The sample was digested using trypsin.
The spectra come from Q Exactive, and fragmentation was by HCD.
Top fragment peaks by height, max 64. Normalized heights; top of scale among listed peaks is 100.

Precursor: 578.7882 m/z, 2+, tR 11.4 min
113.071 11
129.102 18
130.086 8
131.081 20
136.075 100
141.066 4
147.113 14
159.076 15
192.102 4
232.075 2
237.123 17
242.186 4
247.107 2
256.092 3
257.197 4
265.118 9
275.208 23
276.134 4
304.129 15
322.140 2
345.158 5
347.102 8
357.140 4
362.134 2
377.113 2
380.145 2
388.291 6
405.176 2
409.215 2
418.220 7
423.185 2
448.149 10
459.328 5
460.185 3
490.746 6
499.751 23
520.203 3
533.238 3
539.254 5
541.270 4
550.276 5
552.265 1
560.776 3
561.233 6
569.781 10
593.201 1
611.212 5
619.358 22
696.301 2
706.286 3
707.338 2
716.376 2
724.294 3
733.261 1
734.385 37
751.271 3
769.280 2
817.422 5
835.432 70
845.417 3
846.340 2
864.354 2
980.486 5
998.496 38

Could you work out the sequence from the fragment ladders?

The neutral mass calculated from the precursor m/z 578.7882 and charge 2+ is 1155.562 Da.

y ions in order from the C-terminus, measured from water plus a proton (19.018):
y1 147.113: +128.095 = K
y2 275.208: +128.095 = K
y3 388.291: +113.083 = L/I
y4 459.328: +71.037 = A
y5 619.358: +160.030 = C(+57.02)
y6 734.385: +115.027 = D
y7 835.432: +101.047 = T
y8 998.496: +163.064 = Y
From the last y ion to the intact peptide (MH+): 158.07 = possibly A + S, or G + T (order not shown)

Reading from the N-terminal end, the b series starts at a proton (1.007):
b2 159.076: +158.069 = possibly A + S, or G + T (order not shown)
b3 322.140: +163.064 = Y
b4 423.185: +101.045 = T
b 769.280: +346.095 = possibly C(+57.02) + W (order not shown)
Gap between the last b ion and the whole peptide (MH+, less water): 369.28 = a gap, left open

Result: [158.069]YTDC[Carbamidomethyl]ALKK, incomplete where a mass is shown. Read L as L or I.

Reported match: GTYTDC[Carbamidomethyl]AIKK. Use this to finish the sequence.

GT weighs 158.069, for the gap of 158.069.
The peptide's calculated mass is 1155.559 Da.

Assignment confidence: very strong
Ions assigned:
y1	147.11
y2	275.21
y3	388.29
y4	459.33
y5	619.36
y6	734.39
y7	835.43
y7 2+	418.22
y8	998.50
y8 2+	499.75
y9 2+	550.28
b2	159.08
b3	322.14
b4	423.19
b7	769.28
y1-H2O	129.10
y1-NH3	130.09
y2-H2O	257.20
y6-H2O	716.38
y7-H2O	817.42
y7-H2O 2+	409.22
y8-H2O	980.49
y8-H2O 2+	490.75
y9-H2O 2+	541.27
b2-H2O	141.07
b3-H2O	304.13
b4-H2O	405.18
b5-H2O	520.20
b7-H2O	751.27
b8-H2O	864.35
a2	131.08
p-H2O 2+	569.78
int(C[Carbamidomethyl]A)	232.08
int(TY-CO)	237.12
int(IK)	242.19
int(TY-H2O)	247.11
int(TY)	265.12
int(C[Carbamidomethyl]AI)	345.16
int(DC[Carbamidomethyl]A)	347.10
int(YTD-H2O)	362.13
int(TDC[Carbamidomethyl])	377.11
int(YTD)	380.15
int(TDC[Carbamidomethyl]A)	448.15
int(DC[Carbamidomethyl]AI)	460.19
imm Y	136.08